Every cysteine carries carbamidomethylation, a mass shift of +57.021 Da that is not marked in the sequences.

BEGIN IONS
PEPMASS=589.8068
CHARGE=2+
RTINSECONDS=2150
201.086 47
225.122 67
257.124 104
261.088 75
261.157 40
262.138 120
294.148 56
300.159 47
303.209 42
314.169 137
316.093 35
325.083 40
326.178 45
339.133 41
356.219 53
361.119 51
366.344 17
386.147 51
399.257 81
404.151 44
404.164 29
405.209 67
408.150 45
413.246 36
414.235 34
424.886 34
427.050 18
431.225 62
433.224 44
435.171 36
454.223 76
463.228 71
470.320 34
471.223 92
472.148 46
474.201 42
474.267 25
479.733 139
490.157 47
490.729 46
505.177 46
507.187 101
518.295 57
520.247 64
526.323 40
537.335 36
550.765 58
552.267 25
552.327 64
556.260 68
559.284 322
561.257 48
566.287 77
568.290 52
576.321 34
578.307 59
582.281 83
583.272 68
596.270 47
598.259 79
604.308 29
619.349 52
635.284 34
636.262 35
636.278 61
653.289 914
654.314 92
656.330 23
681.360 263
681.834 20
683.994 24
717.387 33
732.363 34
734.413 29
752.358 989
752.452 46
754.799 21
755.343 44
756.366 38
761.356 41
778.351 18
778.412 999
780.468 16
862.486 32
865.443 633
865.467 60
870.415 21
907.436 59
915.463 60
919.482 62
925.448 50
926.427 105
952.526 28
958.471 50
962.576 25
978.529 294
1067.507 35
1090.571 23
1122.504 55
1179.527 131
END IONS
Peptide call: AEIIVGGNYDK - confident
Molecular formula: C52H83N13O18 | Calculated monoisotopic mass: 1177.5979 Da | Precursor error: +1.0 ppm | Bond coverage: 6 of 10 | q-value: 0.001 | Precursor neutral mass: 1177.599 Da | Order taken from the database: A1-E2, G7-Y9, D10-K11
What each peak is:
- b2, 201.086
- y2, 262.138
- b3, 314.169
- int(EII), 356.219
- y8(2+), 433.224
- b5, 526.323
- y5, 596.270
- y6-18, 635.284
- y6-17, 636.262
- y6, 653.289
- y7, 752.358
- y8, 865.443
- y9, 978.529

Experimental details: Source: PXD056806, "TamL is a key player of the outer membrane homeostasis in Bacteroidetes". The sample comes from Flavobacterium johnsoniae. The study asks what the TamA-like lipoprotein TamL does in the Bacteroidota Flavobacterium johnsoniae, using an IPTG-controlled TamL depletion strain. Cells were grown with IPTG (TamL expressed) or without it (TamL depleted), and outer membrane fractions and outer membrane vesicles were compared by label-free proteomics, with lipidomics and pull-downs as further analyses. Experimental condition: medium: CYE medium. The peptides result from digestion with trypsin. The data come from timsTOF Pro.